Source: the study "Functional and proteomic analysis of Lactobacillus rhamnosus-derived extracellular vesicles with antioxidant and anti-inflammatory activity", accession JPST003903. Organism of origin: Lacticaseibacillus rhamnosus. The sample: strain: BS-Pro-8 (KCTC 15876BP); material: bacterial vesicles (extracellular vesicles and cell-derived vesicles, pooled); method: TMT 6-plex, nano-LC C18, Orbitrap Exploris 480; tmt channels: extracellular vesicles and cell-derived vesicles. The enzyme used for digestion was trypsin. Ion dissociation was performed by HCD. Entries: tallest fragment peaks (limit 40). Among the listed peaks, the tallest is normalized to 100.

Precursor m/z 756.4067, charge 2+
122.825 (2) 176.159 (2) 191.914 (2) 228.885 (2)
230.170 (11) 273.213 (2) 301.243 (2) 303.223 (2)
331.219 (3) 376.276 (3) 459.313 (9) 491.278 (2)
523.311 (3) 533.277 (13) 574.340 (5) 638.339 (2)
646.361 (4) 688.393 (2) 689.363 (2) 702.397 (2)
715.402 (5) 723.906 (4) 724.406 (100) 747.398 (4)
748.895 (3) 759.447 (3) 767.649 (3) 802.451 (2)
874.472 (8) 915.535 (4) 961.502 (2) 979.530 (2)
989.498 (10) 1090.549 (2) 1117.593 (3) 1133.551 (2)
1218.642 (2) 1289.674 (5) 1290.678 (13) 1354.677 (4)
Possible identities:
1) (+229.16)-TSDLLDDM(+15.99)K(+229.16), confident, 99%
Modifications: a TMT 6/10/11-plex tag on the N-terminus, oxidation on M8 and a TMT 6/10/11-plex tag on K9
Molecular formula: C58[13C]8H112N12[15N]2O23S
Monoisotopic mass: 1510.7955 Da
Cleavages seen: 7 of 8
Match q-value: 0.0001
Protein match: DNA-directed RNA polymerase subunit beta' (rpoC, A0A508ZAW6)
Position in protein: 636-644
Neutral mass: 1510.799 Da
Matched peaks:
whole tag 230.170
a1 303.223
b1 331.219
y1 376.276
y2-CH4SO 459.313
y2 523.311
b3 533.277
y3-CH4SO 574.340
y3 638.339
b4 646.361
y4-CH4SO 689.363
p-CH4SO 2+ 724.406
p-H2O 2+ 747.398
b5 759.447
y5-CH4SO 802.451
b6 874.472
y6-CH4SO 915.535
a7 961.502
y6 979.530
b7 989.498
y8-CH4SO 1117.593